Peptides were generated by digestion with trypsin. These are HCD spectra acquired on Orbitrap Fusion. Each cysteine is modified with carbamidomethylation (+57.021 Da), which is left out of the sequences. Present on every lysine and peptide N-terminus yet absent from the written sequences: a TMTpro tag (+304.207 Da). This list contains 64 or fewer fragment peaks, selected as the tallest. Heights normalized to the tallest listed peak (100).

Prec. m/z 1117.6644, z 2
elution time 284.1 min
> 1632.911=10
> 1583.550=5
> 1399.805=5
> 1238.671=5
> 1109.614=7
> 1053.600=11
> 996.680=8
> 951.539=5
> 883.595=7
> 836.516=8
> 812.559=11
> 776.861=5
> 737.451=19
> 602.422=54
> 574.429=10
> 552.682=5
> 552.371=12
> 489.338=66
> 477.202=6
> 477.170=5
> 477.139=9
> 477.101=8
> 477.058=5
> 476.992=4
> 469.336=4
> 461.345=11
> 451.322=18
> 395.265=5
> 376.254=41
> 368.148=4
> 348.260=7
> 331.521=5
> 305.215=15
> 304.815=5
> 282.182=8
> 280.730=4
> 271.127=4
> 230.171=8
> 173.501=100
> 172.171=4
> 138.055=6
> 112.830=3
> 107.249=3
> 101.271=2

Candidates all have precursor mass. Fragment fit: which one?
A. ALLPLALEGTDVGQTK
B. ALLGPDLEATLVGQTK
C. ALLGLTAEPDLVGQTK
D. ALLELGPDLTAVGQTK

Final answer: A, ALLPLALEGTDVGQTK.

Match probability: 0.99
Fragment matches: y1 = 451.322 | y2 = 552.371 | y4 = 737.451 | y5 = 836.516 | y6 = 951.539 | y8 = 1109.614 | y9 = 1238.671 | y13 = 1632.911 | b1 = 376.254 | b2 = 489.338 | b3 = 602.422 | b5 = 812.559 | b6 = 883.595 | b7 = 996.680 | a1 = 348.260 | a2 = 461.345 | a3 = 574.429 | internal-PLA = 282.182 | internal-LPLA = 395.265 | cleaved tag = 305.215